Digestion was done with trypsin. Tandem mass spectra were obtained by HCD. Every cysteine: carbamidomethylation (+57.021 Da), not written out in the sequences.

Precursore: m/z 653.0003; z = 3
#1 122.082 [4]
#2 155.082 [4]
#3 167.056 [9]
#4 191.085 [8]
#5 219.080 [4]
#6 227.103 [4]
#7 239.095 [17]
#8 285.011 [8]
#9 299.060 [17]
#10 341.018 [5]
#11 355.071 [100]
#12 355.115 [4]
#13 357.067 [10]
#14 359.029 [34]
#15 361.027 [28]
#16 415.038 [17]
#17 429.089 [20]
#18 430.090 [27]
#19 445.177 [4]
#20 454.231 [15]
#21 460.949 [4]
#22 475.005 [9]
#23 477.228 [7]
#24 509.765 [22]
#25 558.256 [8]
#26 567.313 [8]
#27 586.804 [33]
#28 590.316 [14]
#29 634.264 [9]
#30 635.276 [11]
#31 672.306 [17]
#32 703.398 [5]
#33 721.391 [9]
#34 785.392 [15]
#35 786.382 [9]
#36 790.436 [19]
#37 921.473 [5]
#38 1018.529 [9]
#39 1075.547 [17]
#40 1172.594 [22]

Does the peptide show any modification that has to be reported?
Yes. Modification(s): oxidation on M1.

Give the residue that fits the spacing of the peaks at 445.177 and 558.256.
Between the peaks lies a gap of 113.079, matching leucine or isoleucine (L/I), for which the residue mass is 113.084.

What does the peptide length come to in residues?
It has 18 residues.

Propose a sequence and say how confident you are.
M[Oxidation]APEINLPGPMSLIDNTK, probability 0.99

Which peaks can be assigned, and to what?
477.228	y4
590.316	y5
703.398	y6
790.436	y7
921.473	y8
1018.529	y9
509.765	y9^2+
1075.547	y10
1172.594	y11
586.804	y11^2+
219.080	b2
445.177	b4
558.256	b5
672.306	b6
785.392	b7
155.082	b2-64
721.391	b7-64
191.085	a2
454.231	int(PEIN)
567.313	int(PEINL)

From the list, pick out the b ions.
b2, b4, b5, b6 and b7.

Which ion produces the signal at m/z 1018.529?
What appears at m/z 1018.529 is y9, namely the last 9 residues (PMSLIDNTK), charge 1+.

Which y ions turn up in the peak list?
y4, y5, y6, y7, y8, y9, y10 and y11.